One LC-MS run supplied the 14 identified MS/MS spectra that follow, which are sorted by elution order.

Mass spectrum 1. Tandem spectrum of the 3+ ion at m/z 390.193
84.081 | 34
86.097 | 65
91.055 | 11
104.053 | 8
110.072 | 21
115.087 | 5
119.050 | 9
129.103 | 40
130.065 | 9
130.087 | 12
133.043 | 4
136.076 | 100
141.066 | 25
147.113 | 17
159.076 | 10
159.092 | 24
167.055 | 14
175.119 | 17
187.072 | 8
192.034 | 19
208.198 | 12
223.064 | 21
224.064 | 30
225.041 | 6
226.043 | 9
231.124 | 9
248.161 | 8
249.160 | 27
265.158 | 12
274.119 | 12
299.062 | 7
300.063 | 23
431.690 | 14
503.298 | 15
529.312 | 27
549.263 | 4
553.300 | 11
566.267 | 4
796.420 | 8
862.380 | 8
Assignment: ADWDKAAYTK (99%)
Share of listed intensity explained: 38%
Bonds covered: 6 of 9
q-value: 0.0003
What each peak is:
imm(K-NH3) 84.08
y1-H2O+ 129.10
y1-NH3+ 130.09
imm(Y) 136.08
y1+ 147.11
a2+ 159.08
imm(W) 159.09
b2+ 187.07
y2+ 248.16
y9++ 549.26
y5+ 553.30
y7+ 796.42

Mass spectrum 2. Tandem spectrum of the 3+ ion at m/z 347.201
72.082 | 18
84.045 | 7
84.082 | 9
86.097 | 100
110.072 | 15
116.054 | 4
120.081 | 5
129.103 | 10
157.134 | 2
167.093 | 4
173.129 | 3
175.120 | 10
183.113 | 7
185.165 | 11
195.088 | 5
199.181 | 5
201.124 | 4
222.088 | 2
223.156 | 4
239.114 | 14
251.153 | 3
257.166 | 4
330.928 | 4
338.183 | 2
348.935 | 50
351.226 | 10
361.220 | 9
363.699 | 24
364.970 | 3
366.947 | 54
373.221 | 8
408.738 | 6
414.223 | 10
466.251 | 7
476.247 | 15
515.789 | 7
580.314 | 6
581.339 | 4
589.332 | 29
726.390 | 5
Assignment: LVTHLDVSR (99%)
Share of listed intensity explained: 57%
Bonds covered: 6 of 8
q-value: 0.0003
What each peak is:
imm(V) 72.08
imm(L/I) 86.10
imm(H) 110.07
int VT-CO 173.13
y1+ 175.12
int VT-H2O 183.11
a2+ 185.17
int VT 201.12
int HL-CO 223.16
int TH 239.11
int HL 251.15
int VTH 338.18
y3+ 361.22
y6++ 363.70
y7++ 414.22
y4+ 476.25
y5+ 589.33
y6+ 726.39

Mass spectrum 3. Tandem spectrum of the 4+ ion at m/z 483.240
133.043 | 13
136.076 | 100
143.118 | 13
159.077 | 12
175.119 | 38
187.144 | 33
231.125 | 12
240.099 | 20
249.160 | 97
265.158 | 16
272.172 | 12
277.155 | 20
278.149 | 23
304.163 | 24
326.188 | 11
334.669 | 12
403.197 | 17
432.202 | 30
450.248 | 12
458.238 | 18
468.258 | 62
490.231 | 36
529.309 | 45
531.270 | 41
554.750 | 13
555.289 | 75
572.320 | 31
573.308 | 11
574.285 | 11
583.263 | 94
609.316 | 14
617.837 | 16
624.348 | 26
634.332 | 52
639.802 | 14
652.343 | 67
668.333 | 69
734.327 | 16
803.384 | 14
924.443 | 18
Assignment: [Gln->pyro-Glu]-QRLSPSLGESSHHVC[Carbamidomethyl]PR (99%)
Share of listed intensity explained: 48%
Bonds covered: 11 of 16
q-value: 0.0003
What each peak is:
imm(C(cam)) 133.04
y1+ 175.12
y2+ 272.17
y5++ 334.67
y6++ 403.20
y3+ 432.20
b4-H2O+ 450.25
b4+ 468.26
y8++ 490.23
y4+ 531.27
y9++ 554.75
y10++ 583.26
a6+ 624.35
b6-H2O+ 634.33
y11++ 639.80
b6+ 652.34
y5+ 668.33

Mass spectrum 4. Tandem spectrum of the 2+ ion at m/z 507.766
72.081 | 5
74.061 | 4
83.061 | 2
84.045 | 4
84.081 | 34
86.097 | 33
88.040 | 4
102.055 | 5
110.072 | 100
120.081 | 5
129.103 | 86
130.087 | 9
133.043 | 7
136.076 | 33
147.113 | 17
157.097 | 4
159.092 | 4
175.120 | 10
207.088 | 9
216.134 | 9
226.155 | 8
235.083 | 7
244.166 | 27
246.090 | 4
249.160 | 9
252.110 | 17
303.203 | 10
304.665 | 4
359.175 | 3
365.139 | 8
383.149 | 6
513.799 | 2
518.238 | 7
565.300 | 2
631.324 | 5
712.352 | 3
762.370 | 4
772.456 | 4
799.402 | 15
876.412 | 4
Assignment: SKSFFDGVK (90%)
Share of listed intensity explained: 37%
Bonds covered: 4 of 8
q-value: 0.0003
What each peak is:
imm(V) 72.08
imm(K-NH3) 84.08
imm(D) 88.04
imm(F) 120.08
y1-H2O+ 129.10
y1-NH3+ 130.09
y1+ 147.11
b2+ 216.13
y3+ 303.20
y5+ 565.30
y7+ 799.40

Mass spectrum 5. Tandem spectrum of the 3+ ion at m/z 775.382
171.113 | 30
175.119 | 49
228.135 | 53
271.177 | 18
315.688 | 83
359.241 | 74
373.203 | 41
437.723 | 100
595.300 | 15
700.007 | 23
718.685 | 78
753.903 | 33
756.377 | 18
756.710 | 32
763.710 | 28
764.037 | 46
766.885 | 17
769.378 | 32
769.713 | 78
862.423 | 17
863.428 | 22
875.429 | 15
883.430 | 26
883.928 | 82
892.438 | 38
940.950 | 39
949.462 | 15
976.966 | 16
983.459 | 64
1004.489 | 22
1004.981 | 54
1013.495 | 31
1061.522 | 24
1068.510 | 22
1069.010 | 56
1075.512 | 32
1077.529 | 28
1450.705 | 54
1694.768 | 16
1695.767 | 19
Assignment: GLGAGANPEVGRNAADEDRDALR (90%)
Share of listed intensity explained: 83%
Bonds covered: 11 of 22
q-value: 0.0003
What each peak is:
b2+ 171.11
y1+ 175.12
b3+ 228.14
y2-NH3+ 271.18
y5++ 315.69
y3+ 359.24
y6++ 373.20
y7++ 437.72
y21+++ 718.69
y22+++ 756.38
y22+++ iso1 756.71
p-H2O+++ 769.38
p-NH3+++ 769.71
y16-H2O++ 883.43
y16-NH3++ 883.93
y16++ 892.44
y17-NH3++ 940.95
y17++ 949.46
b20++ 983.46
y19-H2O++ 1004.49
y19-NH3++ 1004.98
y19++ 1013.50
y21-H2O++ 1068.51
y21-NH3++ 1069.01
b22++ 1075.51
y21++ 1077.53
b16+ 1450.71
b18+ 1694.77
b18+ iso1 1695.77

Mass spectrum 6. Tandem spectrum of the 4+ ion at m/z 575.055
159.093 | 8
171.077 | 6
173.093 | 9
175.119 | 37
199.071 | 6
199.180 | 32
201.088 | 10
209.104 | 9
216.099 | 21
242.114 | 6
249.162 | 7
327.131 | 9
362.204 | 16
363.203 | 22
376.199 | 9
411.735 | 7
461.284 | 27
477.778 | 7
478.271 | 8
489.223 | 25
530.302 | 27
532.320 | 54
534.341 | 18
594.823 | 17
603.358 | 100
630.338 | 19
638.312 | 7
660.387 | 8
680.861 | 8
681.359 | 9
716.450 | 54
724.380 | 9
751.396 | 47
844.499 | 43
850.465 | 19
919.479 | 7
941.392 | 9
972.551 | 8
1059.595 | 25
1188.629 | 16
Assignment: LIAHVGC[Carbamidomethyl]VSTAESQQLAASAKR (99%)
Share of listed intensity explained: 83%
Bonds covered: 14 of 21
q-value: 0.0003
What each peak is:
int TA 173.09
y1+ 175.12
a2+ 199.18
int AE 201.09
int AH 209.10
int SQ 216.10
b7++ 376.20
y4+ 461.28
y9-H2O++ 477.78
y9-NH3++ 478.27
y10++ 530.30
y5+ 532.32
b5+ 534.34
y11++ 594.82
y6+ 603.36
y12++ 630.34
y13++ 680.86
y13++ iso1 681.36
y7+ 716.45
y14++ 724.38
b7+ 751.40
y8+ 844.50
b8+ 850.47
b9-H2O+ 919.48
y9+ 972.55
y10+ 1059.60
y11+ 1188.63

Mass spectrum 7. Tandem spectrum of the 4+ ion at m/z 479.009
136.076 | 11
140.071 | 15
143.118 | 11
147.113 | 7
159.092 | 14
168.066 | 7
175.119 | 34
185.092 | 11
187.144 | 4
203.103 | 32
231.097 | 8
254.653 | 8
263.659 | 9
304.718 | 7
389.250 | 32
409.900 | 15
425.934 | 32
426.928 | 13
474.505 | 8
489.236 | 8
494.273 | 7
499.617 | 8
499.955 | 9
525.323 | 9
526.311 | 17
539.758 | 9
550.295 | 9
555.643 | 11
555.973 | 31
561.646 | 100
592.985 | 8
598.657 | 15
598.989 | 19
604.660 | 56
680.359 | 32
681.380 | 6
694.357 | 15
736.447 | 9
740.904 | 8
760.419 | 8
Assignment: TEWYREGRVPLHTLR (99%)
Share of listed intensity explained: 56%
Bonds covered: 8 of 14
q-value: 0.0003
What each peak is:
imm(Y) 136.08
imm(W) 159.09
y1+ 175.12
a2+ 203.10
b2+ 231.10
y4-H2O++ 254.65
y4++ 263.66
y3+ 389.25
p-H2O++++ 474.51
y12+++ 499.62
y12+++ iso1 499.96
y4+ 526.31
b8++ 539.76
y13+++ 561.65
y14+++ 604.66
b11++ 694.36
y6+ 736.45

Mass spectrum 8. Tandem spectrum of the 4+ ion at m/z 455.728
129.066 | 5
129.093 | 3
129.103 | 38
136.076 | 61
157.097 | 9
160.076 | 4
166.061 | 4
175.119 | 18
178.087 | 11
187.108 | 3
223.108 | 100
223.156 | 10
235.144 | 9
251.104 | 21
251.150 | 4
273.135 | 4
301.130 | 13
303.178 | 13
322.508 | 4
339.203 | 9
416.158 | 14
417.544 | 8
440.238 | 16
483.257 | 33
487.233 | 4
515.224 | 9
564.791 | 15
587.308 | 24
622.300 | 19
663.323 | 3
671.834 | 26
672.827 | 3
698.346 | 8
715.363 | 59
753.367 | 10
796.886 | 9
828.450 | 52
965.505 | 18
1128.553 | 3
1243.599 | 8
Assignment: AGVSYVDYHIQFHQR (99%)
Share of listed intensity explained: 91%
Bonds covered: 13 of 14
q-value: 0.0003
What each peak is:
b2+ 129.07
int GV-CO 129.10
imm(Y) 136.08
int GV 157.10
y1+ 175.12
int VS 187.11
int SY-CO 223.11
int HI-CO 223.16
int SY 251.10
int HI 251.15
int YH-CO 273.14
int YH 301.13
y2+ 303.18
y7+++ 322.51
int DYH 416.16
y3+ 440.24
y7++ 483.26
int VDYH 515.22
y8++ 564.79
y4+ 587.31
y9++ 622.30
y10-NH3++ 663.32
y10++ 671.83
y5-NH3+ 698.35
y5+ 715.36
y11++ 753.37
y12++ 796.89
y6+ 828.45
y7+ 965.51
y9+ 1243.60

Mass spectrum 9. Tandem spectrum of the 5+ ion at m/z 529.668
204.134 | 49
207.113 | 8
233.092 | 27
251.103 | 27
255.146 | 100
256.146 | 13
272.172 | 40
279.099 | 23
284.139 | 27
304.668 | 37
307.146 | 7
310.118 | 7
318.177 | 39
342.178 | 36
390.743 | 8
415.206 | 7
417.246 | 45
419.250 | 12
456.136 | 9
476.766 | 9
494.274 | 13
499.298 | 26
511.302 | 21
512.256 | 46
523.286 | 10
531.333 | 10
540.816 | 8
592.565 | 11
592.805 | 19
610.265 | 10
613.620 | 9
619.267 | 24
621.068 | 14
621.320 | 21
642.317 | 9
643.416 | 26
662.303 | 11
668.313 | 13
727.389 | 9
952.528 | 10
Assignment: YDSTHGRFDGTVEVKDGHLIVNGK (90%)
Share of listed intensity explained: 35%
Bonds covered: 10 of 23
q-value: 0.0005
What each peak is:
y2+ 204.13
a2+ 251.10
b2+ 279.10
int DGH 310.12
y3+ 318.18
y7++ 390.74
y4+ 417.25
y8++ 419.25
y9++ 476.77
y10++ 540.82
b11-H2O++ 610.27
b11++ 619.27
y6+ 643.42
y9+ 952.53

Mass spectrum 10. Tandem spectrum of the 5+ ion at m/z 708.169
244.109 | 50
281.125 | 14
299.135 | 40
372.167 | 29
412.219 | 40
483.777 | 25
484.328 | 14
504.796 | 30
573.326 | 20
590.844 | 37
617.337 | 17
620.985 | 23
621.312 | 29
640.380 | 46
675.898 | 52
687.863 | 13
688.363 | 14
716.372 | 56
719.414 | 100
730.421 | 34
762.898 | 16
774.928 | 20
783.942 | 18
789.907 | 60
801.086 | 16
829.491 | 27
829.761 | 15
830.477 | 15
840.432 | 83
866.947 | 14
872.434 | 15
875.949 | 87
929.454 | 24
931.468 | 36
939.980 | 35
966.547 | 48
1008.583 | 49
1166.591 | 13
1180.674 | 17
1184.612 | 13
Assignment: NTTIPTKHSQVFSTAEDNQSAVTIHVLQGERK (90%)
Share of listed intensity explained: 42%
Bonds covered: 9 of 31
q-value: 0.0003
What each peak is:
b3-H2O+ 299.14
b4-H2O+ 412.22
y8++ 483.78
y10++ 590.84
y5+ 617.34
y11++ 640.38
y12++ 675.90
y13++ 719.41
y6+ 730.42
b14-H2O++ 762.90
y14-NH3++ 774.93
y7+ 829.49
b17++ 929.45
y8+ 966.55
y10+ 1180.67

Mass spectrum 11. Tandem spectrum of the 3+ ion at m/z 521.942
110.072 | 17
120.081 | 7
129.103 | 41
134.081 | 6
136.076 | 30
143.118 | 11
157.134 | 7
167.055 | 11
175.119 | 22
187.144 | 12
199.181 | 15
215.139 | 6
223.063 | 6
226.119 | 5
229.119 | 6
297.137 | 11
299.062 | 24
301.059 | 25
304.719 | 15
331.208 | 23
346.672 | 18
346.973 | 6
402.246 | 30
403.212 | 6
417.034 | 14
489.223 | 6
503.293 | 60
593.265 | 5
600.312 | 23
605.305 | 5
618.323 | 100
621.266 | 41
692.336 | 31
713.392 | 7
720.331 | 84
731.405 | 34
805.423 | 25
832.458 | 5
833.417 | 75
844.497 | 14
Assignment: DGREYVLIDTAGVR (99%)
Share of listed intensity explained: 69%
Bonds covered: 8 of 13
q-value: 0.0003
What each peak is:
imm(Y) 136.08
y1+ 175.12
int ID 229.12
y3+ 331.21
y4+ 402.25
y5+ 503.29
a5+ 593.27
y6-H2O+ 600.31
y6+ 618.32
b5+ 621.27
a6+ 692.34
y7-H2O+ 713.39
b6+ 720.33
y7+ 731.41
a7+ 805.42
b7+ 833.42
y8+ 844.50

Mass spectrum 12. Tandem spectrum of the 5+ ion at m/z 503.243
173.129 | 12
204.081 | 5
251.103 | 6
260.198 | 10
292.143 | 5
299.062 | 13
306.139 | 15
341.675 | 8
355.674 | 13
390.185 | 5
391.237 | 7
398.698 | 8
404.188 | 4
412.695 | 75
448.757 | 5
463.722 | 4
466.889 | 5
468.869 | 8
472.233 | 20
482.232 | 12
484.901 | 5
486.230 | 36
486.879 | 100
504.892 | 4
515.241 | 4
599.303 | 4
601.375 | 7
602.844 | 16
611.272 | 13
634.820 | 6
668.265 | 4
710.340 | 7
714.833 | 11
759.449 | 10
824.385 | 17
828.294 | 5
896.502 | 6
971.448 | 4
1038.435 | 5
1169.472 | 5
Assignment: MRGHEVNFIC[Carbamidomethyl]ADDAHGTPIMLK (99%)
Share of listed intensity explained: 51%
Bonds covered: 13 of 21
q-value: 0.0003
What each peak is:
y2+ 260.20
b5++ 306.14
b6++ 355.67
y3+ 391.24
b7-NH3++ 404.19
b7++ 412.70
y8++ 448.76
b4+ 482.23
b8++ 486.23
y11++ 599.30
y5+ 601.38
b5+ 611.27
y12++ 634.82
b6+ 710.34
y13++ 714.83
y7+ 759.45
b7+ 824.39
y8+ 896.50
b8+ 971.45

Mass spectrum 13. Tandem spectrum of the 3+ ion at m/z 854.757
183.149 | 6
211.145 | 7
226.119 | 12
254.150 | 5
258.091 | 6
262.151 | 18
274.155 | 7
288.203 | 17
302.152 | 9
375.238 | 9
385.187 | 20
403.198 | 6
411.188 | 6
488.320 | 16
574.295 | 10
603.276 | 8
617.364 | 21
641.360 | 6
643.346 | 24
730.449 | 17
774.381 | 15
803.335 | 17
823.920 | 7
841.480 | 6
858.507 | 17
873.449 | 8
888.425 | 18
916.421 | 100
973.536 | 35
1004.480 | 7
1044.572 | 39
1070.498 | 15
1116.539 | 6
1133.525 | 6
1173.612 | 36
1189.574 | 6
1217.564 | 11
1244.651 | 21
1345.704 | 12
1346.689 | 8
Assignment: C[Carbamidomethyl]DERELLPGFTAEADQLELLSR (99%)
Share of listed intensity explained: 74%
Bonds covered: 14 of 21
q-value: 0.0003
What each peak is:
int LP-CO 183.15
int LP 211.15
y2+ 262.15
int PGF 302.15
y3+ 375.24
int PGFT 403.20
y4+ 488.32
int PGFTAE 603.28
y5+ 617.36
y6+ 730.45
b6+ 803.34
y15++ 823.92
y7-NH3+ 841.48
y7+ 858.51
a7+ 888.43
b7+ 916.42
y8+ 973.54
y9+ 1044.57
b9+ 1070.50
y10+ 1173.61
a10+ 1189.57
b10+ 1217.56
y11+ 1244.65
y12+ 1345.70

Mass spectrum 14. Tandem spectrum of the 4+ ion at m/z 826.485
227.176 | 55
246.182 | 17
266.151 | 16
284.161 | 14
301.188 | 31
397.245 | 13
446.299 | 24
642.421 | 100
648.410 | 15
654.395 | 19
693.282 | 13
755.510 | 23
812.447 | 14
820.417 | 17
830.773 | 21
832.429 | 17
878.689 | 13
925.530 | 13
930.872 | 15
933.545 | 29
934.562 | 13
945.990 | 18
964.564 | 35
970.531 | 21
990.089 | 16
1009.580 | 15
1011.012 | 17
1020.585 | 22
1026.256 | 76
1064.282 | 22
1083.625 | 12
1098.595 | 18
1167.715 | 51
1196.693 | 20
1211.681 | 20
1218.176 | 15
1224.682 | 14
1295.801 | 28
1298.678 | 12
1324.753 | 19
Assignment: LLGQTSVDRLLQLSQGQAVKGNQLLPVSLVK (99%)
Share of listed intensity explained: 67%
Bonds covered: 15 of 30
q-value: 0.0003
What each peak is:
b2+ 227.18
y2+ 246.18
int PVS-H2O 266.15
int PVS 284.16
int LPVS 397.25
y4+ 446.30
y6+ 642.42
y12++ 648.41
y7+ 755.51
b23+++ 812.45
y26+++ 930.87
y18++ 933.55
y27+++ 964.56
b9+ 970.53
y19++ 990.09
y29+++ 1026.26
b10+ 1083.63
y11+ 1167.72
b11+ 1196.69
b23++ 1218.18
y12+ 1295.80
b12+ 1324.75

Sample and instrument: Protease used: trypsin. Spectra from Q Exactive, fragmentation method HCD.